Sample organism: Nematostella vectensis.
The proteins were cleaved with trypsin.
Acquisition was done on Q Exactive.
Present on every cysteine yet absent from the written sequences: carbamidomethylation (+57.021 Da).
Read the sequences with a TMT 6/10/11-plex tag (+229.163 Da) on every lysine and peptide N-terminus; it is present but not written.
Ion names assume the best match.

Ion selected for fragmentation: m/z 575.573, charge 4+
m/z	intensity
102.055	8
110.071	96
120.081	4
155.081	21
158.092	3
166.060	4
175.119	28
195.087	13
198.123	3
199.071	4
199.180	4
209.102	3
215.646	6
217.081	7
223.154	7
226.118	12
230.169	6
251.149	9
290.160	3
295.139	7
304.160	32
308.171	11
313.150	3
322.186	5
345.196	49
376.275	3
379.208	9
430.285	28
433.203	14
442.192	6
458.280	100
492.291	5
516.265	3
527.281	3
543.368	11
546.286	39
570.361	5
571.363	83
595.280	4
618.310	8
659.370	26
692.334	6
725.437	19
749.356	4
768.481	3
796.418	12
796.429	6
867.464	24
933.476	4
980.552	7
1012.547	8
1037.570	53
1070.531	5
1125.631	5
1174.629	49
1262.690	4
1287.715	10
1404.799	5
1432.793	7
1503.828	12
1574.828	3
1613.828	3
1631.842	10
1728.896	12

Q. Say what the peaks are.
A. 102.06: imm(E), 110.07: imm(H), 155.08: int(PG), 158.09: y1-17, 175.12: y1, 195.09: int(HG), 199.07: int(SE-18), 209.10: int(AH), 217.08: int(SE), 223.15: int(LH-28), 226.12: int(PGA), 230.17: intact tag, 251.15: int(LH), 304.16: y2, 308.17: int(LHG), 313.15: int(PGAS), 322.19: int(IAH), 345.20: b1, 379.21: int(HGIA), 430.29: a2, 433.20: y3, 442.19: int(PGASE), 458.28: b2, 543.37: a3, 546.29: y4, 571.36: b3, 659.37: y5, 725.44: b5, 796.43: y6, 867.46: y7, 980.55: y8, 1012.55: b8, 1037.57: y9, 1125.63: b9, 1174.63: y10, 1262.69: b10, 1287.72: y11, 1404.80: a12, 1432.79: b12, 1503.83: b13, 1574.83: y14, 1613.83: y15-18, 1631.84: y15, 1728.90: y16

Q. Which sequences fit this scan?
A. DILPGASELHGIAHIIEER [0.99]

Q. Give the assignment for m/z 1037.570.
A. The identity of the m/z 1037.570 peak is y9: the last 9 residues (GIAHIIEER), charge 1+.

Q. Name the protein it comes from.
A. Myeloid differentiation primary response protein MyD88 (NEMVEDRAFT_v1g82163, A7RHZ4), residues 142 to 160.